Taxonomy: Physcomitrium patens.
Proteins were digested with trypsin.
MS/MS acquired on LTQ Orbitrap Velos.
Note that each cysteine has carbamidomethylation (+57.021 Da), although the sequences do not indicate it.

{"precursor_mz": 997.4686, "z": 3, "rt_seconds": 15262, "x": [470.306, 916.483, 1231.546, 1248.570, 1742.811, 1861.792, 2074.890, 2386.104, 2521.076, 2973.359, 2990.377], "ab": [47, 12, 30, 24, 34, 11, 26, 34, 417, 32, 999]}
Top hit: (ac)-AGRYDRNPFEPEEEEVNPFSDPVVR (low)
Peaks accounted for:
470.306 → y4
916.483 → y8
1742.811 → y15
2386.104 → y20
1248.570 → b10
1861.792 → b15
2074.890 → b17
2521.076 → b21
1231.546 → b10-NH3
2990.377 → parent